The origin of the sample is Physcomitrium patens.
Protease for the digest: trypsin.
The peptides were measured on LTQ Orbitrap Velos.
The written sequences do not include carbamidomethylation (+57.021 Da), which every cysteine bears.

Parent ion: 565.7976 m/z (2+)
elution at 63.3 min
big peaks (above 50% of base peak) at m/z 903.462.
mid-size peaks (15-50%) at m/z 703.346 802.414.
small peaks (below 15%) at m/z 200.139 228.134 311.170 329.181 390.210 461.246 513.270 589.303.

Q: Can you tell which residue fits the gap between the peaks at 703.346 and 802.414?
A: That is a gap of 99.068, so it matches valine (V) (residue mass 99.068).

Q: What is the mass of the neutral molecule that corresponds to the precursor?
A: 1129.581 Da [(m/z − 1.00728) × 2].

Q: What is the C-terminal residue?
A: Arginine (R)

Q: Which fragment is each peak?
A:
mz,ion
200.139,a2
228.134,b2
311.170,b3-H2O
329.181,b3
390.210,y3
461.246,y4
589.303,y5
703.346,y6
802.414,y7
903.462,y8

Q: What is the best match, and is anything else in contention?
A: NITVNQAQSR
Probability: 99%

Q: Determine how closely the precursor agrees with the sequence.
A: Expected m/z 565.7993; deviation -2.9 ppm.